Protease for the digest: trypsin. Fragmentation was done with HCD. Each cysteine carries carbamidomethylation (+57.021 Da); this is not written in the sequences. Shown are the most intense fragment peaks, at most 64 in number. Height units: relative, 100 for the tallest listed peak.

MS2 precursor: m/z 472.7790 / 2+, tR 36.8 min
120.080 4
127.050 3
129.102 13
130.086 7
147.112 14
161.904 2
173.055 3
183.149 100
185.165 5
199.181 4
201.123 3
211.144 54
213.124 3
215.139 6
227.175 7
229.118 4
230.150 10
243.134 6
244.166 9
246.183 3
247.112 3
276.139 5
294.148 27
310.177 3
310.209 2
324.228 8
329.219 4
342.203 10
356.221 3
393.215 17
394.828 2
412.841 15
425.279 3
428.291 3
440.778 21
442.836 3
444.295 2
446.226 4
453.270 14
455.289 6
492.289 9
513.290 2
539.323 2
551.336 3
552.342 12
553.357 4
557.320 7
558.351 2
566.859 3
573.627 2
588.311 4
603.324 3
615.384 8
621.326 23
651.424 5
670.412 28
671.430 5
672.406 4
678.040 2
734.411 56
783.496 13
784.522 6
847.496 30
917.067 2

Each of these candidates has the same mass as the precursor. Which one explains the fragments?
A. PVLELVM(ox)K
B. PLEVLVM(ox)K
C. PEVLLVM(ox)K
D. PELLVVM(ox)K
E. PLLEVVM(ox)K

Best fit: E
b and y ion matches: 6 for A, 7 for B, 5 for C, 7 for D and 11 for E.

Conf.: confident, 99%
Peak identities:
129.102 → y1-H2O
130.086 → y1-NH3
147.112 → y1
183.149 → a2
199.181 → LL-CO internal
201.123 → EV-CO internal
211.144 → b2
215.139 → LE-CO internal
227.175 → LL internal
229.118 → EV internal
230.150 → y2-CH4SO
243.134 → LE internal
247.112 → VM(ox) internal
276.139 → y2-H2O
294.148 → y2
324.228 → b3
329.219 → y3-CH4SO
342.203 → LEV internal
356.221 → LLE internal
393.215 → y3
425.279 → a4
440.778 → precursor-CH4SO²⁺
453.270 → b4
455.289 → LLEV internal
492.289 → y4
552.342 → b5
621.326 → y5
670.412 → y6-CH4SO
734.411 → y6
783.496 → y7-CH4SO
847.496 → y7